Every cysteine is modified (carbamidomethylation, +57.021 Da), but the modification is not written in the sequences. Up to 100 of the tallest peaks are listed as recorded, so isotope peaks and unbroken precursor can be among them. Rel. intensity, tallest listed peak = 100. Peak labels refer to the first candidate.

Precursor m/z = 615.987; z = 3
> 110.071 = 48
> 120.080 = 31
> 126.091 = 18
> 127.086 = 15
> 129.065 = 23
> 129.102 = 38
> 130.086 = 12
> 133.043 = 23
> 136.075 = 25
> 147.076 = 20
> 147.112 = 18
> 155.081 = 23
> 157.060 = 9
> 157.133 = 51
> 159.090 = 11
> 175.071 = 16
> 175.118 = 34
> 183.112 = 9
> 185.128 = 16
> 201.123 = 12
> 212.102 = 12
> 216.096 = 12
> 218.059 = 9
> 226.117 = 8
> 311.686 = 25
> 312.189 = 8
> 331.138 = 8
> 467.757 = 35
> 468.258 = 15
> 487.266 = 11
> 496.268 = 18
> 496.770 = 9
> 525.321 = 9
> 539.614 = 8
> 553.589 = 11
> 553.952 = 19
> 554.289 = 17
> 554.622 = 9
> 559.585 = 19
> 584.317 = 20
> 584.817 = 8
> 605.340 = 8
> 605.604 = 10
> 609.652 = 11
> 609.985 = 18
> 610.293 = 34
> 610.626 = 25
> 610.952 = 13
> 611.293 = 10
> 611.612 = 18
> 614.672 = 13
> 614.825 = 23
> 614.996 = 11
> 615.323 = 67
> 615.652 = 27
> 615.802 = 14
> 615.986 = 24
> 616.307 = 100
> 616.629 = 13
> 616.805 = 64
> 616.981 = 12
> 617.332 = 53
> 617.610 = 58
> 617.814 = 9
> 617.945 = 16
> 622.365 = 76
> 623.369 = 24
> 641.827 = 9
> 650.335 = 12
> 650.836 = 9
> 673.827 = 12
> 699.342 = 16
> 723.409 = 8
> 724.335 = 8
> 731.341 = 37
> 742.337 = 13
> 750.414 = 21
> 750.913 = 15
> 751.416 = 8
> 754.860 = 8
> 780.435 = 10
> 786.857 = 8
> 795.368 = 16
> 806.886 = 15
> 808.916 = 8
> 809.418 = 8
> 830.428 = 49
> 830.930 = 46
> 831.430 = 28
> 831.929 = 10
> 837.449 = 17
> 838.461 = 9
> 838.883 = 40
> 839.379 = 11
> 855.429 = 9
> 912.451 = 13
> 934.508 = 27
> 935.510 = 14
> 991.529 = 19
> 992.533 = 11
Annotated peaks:
129.065 → b2
175.118 → y1
212.102 → int(GPG)
216.096 → b3
311.686 → y6^2+
312.189 → y6^2+ isotope
467.757 → y10^2+
468.258 → y10^2+ isotope
487.266 → y11-H2O^2+
496.268 → y11^2+
496.770 → y11^2+ isotope
605.340 → y6-NH3
609.985 → p-H2O^3+
615.986 → p^3+
622.365 → y6
623.369 → y6 isotope
723.409 → y7
724.335 → b11-H2O
780.435 → y8
837.449 → y9
855.429 → b12
912.451 → b13
934.508 → y10
935.510 → y10 isotope
991.529 → y11
992.533 → y11 isotope
Top candidate: GASGGAGAAAALGPGGTPGPPVR (high)
Mods: none | Molecular formula: C78H128N26O26 | Calculated monoisotopic mass: 1844.9493 Da | Bond coverage: 9 of 22 | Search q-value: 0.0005 | Protein match: SWI/SNF-related matrix-associated actin-dependent regulator of chromatin subfamily D member 1 (SMARCD1, Q96GM5) | Position in protein: 17-39 | Species: Homo sapiens

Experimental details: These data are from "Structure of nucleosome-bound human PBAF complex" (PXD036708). The sample originates from Homo sapiens. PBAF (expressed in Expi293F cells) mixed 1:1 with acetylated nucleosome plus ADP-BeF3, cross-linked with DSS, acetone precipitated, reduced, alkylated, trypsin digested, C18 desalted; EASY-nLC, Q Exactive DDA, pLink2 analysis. Digestion enzyme: trypsin. Which instrument and fragmentation? Q Exactive and HCD.